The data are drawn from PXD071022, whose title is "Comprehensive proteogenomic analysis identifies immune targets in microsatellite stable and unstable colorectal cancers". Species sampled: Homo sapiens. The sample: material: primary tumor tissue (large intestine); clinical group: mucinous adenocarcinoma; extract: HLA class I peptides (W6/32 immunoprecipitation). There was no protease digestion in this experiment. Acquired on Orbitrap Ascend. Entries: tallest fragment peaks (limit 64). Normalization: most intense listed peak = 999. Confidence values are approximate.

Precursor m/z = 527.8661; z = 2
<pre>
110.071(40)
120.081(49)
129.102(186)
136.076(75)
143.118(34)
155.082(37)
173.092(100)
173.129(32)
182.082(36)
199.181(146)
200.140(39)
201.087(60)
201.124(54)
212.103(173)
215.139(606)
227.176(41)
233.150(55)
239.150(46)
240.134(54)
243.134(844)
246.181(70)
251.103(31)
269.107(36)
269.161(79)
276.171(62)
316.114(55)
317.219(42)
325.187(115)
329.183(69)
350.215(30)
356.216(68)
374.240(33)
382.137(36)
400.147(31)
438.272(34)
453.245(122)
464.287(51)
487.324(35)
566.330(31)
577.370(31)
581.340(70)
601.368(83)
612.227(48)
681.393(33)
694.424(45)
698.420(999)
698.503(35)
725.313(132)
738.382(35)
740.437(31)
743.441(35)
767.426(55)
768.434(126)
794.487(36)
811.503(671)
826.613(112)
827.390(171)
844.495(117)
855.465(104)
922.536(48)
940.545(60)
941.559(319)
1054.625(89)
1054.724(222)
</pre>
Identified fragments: 201.124 = a2, 227.176 = y2-H2O, 438.272 = b4-H2O, 826.613 = y7, 1054.724 = precursor
Match: VEKVIKILI
Confidence: 60%
Close rivals: -
Neutral mass: 1053.718 Da
Probably mixed in: IELPNIQKV [z=2] - 243.134 = b2, 246.181 = y2, 356.216 = b3, 374.240 = y3, 487.324 = y4, 601.368 = y5, 698.420 = y6, 811.503 = y7, 940.545 = y8